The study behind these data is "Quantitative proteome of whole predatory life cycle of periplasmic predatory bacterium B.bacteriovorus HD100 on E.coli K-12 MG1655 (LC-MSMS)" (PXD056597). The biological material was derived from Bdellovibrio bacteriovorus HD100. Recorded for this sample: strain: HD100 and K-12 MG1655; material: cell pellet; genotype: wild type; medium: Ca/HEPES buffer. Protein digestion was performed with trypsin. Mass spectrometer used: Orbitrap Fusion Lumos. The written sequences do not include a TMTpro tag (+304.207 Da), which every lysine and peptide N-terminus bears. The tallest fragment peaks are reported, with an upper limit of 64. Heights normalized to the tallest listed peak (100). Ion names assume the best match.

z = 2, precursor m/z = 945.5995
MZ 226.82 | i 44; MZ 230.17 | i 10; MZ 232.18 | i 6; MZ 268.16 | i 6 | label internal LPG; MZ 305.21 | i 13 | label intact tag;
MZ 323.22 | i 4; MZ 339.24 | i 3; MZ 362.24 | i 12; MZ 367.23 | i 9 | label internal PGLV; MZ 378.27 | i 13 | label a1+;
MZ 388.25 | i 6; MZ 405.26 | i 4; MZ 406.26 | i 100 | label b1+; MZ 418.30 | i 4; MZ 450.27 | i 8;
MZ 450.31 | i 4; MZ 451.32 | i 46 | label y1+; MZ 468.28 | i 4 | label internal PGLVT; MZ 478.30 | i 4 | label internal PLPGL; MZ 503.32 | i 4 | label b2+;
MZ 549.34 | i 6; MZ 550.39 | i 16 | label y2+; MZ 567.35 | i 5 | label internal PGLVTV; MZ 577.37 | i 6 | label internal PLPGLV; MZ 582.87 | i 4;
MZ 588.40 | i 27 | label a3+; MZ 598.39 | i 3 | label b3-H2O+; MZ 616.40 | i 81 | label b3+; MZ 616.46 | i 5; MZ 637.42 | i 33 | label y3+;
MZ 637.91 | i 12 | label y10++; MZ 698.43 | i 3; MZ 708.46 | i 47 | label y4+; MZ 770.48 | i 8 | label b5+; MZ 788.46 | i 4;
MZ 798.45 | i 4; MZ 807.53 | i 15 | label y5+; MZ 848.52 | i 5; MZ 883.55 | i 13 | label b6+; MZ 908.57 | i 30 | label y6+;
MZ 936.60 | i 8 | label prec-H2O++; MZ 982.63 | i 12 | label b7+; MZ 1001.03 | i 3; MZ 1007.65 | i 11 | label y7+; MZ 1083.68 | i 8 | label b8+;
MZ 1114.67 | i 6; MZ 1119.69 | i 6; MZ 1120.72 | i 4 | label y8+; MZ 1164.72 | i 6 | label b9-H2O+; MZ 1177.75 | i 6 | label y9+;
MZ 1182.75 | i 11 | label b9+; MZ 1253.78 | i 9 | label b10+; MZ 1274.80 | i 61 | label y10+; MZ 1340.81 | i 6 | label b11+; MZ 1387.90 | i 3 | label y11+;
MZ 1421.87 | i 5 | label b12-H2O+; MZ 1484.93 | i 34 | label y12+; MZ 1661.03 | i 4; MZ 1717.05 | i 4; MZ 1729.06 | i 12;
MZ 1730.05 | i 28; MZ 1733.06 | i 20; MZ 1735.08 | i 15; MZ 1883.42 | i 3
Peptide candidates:
#1 TPLPGLVTVASVK: very strong, 99%
Mods: only the fixed ones; Formula: C75[13C]14H154N16[15N]4O23; Matched intensity: 74%; Source protein: Ribosome-binding factor A (rbfA, Q6MMS5); Location: 31-43; Observed mass: 1889.184 Da